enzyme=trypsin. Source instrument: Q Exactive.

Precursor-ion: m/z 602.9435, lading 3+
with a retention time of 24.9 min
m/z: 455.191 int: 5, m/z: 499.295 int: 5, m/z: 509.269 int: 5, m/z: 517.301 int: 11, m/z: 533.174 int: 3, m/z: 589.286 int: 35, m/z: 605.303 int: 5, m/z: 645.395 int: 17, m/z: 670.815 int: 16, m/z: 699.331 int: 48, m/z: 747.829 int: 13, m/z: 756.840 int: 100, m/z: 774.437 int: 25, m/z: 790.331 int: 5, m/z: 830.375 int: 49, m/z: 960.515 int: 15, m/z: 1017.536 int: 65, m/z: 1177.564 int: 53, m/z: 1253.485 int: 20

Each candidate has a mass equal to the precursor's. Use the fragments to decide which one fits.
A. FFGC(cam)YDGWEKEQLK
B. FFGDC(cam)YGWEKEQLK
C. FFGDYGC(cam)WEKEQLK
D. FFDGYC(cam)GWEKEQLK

The peptide is FFDGYC(cam)GWEKEQLK (D). Matched b and y ions by option: 8 for A, 9 for B, 9 for C and 12 for D.

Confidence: 0.99
Matched peaks:
* 756.840 = y12++
* 1017.536 = y8
* 1177.564 = y9
* 830.375 = y13++
* 699.331 = y11++
* 589.286 = y9++
* 774.437 = y6
* 645.395 = y5
* 670.815 = y10++
* 960.515 = y7
* 747.829 = y12-H2O++
* 517.301 = y4
* 509.269 = y8++
* 499.295 = y4-H2O